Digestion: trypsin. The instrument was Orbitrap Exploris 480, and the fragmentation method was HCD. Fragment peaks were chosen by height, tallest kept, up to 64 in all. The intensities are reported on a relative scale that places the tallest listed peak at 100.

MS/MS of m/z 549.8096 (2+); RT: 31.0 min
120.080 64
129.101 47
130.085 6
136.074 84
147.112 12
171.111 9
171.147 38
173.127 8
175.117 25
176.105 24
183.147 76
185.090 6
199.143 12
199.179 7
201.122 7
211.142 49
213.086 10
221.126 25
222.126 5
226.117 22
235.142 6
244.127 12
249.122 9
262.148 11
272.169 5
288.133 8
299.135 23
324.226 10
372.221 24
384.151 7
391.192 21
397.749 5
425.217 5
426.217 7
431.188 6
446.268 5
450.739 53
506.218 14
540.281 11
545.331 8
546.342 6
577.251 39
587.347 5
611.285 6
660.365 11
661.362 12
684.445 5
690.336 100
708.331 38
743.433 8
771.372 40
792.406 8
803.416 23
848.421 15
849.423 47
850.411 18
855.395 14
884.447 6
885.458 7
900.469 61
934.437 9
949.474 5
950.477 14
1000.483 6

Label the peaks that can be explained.
a2 171.15, y1 175.12, b2 199.14, y2 262.15, internal-PIL 324.23, y3 391.19, y8^2 450.74, y4 506.22, y5 577.25, y6 690.34, y7 803.42, y8 900.47

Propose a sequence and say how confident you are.
VVPILADESR
Probability correct: 99%